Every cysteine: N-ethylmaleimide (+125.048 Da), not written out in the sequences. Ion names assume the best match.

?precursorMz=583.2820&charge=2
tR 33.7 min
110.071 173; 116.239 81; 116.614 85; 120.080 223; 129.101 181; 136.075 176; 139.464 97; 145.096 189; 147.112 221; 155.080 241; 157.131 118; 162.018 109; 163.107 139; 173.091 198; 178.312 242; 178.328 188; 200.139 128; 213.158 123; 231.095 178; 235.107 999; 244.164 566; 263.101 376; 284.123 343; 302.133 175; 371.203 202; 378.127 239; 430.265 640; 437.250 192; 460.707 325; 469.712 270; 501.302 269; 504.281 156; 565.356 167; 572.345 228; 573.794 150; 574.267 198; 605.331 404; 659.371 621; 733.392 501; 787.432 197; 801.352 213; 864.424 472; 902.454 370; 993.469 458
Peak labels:
147.112 → y1
244.164 → y2
504.281 → y4
605.331 → y5
733.392 → y6
864.424 → y7
993.469 → y8
173.091 → b2
302.133 → b3
129.101 → y1-H2O
155.080 → b2-H2O
284.123 → b3-H2O
145.096 → a2
Peptide matches: {"ATEMQTM(+15.99)IPK": 0.99}
Modified residues: oxidation on M7 | Chemical formula: C48H84N12O17S2 | Error: -2.1 ppm | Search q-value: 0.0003 | Precursor neutral mass: 1164.549 Da | Order not fixed by the main ion series: A1-T2, M7-I8

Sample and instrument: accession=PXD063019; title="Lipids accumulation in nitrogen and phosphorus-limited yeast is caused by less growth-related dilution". The study covers Yarrowia lipolytica and Rhodotorula toruloides. Recorded for this sample: strain: IFO0880; material: cells; method: label-free data-dependent acquisition, Orbitrap Fusion Lumos. The peptides result from digestion with trypsin. Fragmentation: HCD.